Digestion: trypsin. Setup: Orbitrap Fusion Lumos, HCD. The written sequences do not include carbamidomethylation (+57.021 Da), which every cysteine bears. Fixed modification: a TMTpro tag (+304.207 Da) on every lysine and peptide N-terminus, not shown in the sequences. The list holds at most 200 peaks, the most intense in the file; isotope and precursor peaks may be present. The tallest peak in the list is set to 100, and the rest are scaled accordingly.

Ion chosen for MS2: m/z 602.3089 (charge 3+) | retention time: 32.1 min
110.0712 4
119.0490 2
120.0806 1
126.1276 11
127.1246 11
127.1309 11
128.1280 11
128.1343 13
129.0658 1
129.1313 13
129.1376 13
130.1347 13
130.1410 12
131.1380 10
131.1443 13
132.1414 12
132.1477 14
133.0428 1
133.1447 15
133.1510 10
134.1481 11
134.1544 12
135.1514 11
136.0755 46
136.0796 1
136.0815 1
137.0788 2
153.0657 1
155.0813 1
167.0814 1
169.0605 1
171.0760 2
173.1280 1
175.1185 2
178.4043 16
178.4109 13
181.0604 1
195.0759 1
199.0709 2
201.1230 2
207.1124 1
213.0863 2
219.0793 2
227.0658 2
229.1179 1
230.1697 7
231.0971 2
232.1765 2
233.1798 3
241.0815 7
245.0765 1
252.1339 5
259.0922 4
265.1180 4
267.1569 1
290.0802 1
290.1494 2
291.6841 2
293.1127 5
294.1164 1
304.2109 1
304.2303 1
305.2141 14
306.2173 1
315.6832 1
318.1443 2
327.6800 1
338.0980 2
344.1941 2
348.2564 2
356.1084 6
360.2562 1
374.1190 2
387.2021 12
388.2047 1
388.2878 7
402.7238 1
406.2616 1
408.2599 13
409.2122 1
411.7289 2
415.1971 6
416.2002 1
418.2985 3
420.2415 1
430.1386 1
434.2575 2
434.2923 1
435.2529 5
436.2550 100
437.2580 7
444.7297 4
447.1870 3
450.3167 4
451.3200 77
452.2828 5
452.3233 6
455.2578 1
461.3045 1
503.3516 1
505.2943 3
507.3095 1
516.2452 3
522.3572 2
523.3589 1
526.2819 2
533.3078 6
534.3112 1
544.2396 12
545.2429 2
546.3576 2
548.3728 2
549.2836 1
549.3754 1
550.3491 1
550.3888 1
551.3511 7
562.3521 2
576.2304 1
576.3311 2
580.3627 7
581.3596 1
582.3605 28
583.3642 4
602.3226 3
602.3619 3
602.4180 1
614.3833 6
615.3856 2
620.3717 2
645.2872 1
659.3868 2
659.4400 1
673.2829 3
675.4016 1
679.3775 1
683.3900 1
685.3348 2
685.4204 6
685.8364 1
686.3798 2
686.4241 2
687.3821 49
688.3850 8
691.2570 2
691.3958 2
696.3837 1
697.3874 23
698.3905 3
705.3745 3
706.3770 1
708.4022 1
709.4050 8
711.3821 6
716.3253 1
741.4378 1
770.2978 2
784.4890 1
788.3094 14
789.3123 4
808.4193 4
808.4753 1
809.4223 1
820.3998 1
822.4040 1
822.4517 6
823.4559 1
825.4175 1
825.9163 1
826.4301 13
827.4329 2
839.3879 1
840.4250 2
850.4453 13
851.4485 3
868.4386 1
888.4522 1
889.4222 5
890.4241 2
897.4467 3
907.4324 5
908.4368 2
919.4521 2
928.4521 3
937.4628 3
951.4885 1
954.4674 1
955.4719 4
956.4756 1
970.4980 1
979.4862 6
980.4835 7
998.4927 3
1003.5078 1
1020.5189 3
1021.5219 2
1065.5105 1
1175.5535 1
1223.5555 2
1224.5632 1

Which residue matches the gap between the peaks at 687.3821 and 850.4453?
A residue mass of 163.0633, that of tyrosine (Y), matches the observed gap of 163.0632.

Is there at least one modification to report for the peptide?
No, nothing to report.

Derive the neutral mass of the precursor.
1803.905 Da, from (m/z − 1.00728) × 3.

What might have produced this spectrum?
  MPPGYEEDMK | 0.99

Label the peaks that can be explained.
{"451.3200": "y1", "582.3605": "y2", "291.6841": "y2 2+", "697.3874": "y3", "826.4301": "y4", "955.4719": "y5", "1175.5535": "y7", "685.3348": "y9 2+", "436.2550": "b1", "533.3078": "b2", "687.3821": "b4", "850.4453": "b5", "979.4862": "b6", "1223.5555": "b8", "434.2923": "y1-NH3", "679.3775": "y3-H2O", "808.4193": "y4-H2O", "937.4628": "y5-H2O", "408.2599": "a1", "659.3868": "a4", "822.4517": "a5", "951.4885": "a6", "155.0813": "internal PG", "227.0658": "internal ED-H2O", "231.0971": "internal EE-CO", "241.0815": "internal EE-H2O", "245.0765": "internal ED", "252.1339": "internal PPG", "259.0922": "internal EE", "265.1180": "internal YE-CO", "293.1127": "internal YE", "318.1443": "internal PGY", "356.1084": "internal EED-H2O", "374.1190": "internal EED", "415.1971": "internal PPGY", "447.1870": "internal PGYE", "544.2396": "internal PPGYE", "576.2304": "internal PGYEE", "673.2829": "internal PPGYEE", "691.2570": "internal PGYEED", "136.0755": "Y immonium", "305.2141": "tag ion", "126.1276": "reporter ion", "127.1246": "reporter ion", "127.1309": "reporter ion", "128.1280": "reporter ion", "128.1343": "reporter ion", "129.1313": "reporter ion", "129.1376": "reporter ion", "130.1347": "reporter ion", "130.1410": "reporter ion", "131.1380": "reporter ion", "131.1443": "reporter ion", "132.1414": "reporter ion", "132.1477": "reporter ion", "133.1447": "reporter ion", "133.1510": "reporter ion", "134.1481": "reporter ion", "134.1544": "reporter ion", "135.1514": "reporter ion", "137.0788": "Y immonium 13C", "294.1164": "internal YE 13C", "306.2173": "tag ion 13C", "416.2002": "internal PPGY 13C", "437.2580": "b1 13C", "452.3233": "y1 13C", "534.3112": "b2 13C", "545.2429": "internal PPGYE 13C", "583.3642": "y2 13C", "685.8364": "y9 2+ 13C", "688.3850": "b4 13C", "698.3905": "y3 13C", "809.4223": "y4-H2O 13C", "823.4559": "a5 13C", "827.4329": "y4 13C", "851.4485": "b5 13C", "956.4756": "y5 13C", "1224.5632": "b8 13C"}